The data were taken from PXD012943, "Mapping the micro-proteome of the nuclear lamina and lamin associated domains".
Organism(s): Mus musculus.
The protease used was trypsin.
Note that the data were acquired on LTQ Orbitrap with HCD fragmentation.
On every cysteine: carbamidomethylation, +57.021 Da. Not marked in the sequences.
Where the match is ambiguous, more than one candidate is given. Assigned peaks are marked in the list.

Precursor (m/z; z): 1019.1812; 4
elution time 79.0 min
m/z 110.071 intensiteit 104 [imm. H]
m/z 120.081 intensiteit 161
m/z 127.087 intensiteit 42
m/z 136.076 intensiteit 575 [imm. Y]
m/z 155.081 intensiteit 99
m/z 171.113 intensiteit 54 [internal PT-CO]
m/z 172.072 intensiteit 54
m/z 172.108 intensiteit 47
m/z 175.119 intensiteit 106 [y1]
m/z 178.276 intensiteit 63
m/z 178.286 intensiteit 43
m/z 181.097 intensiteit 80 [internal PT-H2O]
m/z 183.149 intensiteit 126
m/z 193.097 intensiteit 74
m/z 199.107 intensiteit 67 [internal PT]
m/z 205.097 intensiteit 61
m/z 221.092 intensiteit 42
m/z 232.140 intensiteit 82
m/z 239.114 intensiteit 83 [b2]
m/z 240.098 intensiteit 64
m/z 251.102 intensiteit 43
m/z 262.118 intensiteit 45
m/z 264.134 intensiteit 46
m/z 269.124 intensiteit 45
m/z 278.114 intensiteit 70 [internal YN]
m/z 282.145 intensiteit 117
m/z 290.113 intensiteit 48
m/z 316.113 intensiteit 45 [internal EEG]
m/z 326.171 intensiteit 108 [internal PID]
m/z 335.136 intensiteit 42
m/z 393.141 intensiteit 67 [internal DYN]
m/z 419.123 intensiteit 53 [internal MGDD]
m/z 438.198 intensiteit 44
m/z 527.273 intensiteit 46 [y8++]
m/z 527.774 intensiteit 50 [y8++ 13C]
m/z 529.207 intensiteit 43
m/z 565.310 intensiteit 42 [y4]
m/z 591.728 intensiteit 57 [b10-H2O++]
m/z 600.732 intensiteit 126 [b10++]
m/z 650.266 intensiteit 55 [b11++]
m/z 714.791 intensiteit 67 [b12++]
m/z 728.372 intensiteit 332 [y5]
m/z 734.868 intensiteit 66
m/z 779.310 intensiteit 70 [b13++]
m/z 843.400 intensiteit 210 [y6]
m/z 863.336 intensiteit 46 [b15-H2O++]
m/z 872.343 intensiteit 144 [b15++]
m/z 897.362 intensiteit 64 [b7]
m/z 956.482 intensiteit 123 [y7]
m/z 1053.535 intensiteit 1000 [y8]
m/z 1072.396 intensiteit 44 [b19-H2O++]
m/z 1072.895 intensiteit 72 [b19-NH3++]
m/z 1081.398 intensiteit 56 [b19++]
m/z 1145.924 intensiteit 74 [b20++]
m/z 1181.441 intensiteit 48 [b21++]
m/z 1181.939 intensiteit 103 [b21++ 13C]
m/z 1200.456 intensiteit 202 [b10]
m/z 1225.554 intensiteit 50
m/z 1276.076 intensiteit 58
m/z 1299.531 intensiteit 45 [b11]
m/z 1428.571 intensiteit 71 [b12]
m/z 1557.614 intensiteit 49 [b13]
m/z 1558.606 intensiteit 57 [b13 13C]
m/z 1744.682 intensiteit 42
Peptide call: HTEDREEGMDVEEGEMGDDEAPTTCSIPIDYNLYR (very likely)
Modified residues: only the fixed ones
Molecular formula: C167H253N45O68S3
Share of listed intensity explained: 74%
Protein: THO complex subunit 1 (Thoc1, Q8R3N6)
Neutral mass: 4072.696 Da
Order not shown by the fragments: H1-T2, E3-E7, G8-D10, G14-E15, M16-D19, P22-I27, N32-Y34